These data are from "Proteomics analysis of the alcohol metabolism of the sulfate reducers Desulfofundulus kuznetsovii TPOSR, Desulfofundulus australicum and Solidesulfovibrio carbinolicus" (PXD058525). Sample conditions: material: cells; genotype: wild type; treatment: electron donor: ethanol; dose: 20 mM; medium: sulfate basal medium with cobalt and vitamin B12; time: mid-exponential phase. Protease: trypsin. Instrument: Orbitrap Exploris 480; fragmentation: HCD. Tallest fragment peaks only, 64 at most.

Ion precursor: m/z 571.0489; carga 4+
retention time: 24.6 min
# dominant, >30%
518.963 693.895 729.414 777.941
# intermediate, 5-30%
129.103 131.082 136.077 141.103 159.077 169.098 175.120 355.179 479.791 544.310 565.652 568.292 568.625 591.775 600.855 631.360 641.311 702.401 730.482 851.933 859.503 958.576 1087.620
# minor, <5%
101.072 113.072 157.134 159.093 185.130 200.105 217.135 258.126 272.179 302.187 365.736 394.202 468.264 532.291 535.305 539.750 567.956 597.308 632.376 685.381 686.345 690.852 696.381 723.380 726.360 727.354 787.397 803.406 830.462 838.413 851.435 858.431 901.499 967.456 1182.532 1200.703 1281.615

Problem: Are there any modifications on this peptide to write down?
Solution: No reportable modification.

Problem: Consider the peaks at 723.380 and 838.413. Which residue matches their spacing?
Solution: The gap is 115.033, which matches aspartate (D), residue mass 115.027.

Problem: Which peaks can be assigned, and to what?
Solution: 175.12 (y1), 723.38 (y5), 838.41 (y6), 967.46 (y7), 1182.53 (y9), 591.78 (y9++), 1281.62 (y10), 641.31 (y10++), 690.85 (y11++), 726.36 (y12++), 532.29 (b4), 631.36 (b5), 702.40 (b6), 830.46 (b7), 901.50 (b8), 539.75 (y8-NH3++), 685.38 (b6-NH3), 101.07 (Imm-Q), 136.08 (Imm-Y)

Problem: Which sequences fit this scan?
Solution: FRDLVAQAVVSQEDYEQKR, probability 0.99

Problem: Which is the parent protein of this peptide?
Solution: Efflux RND transporter periplasmic adaptor subunit (C3Y92_12865, A0A4P6I2K8, Solidesulfovibrio carbinolicus), residues 135 to 153.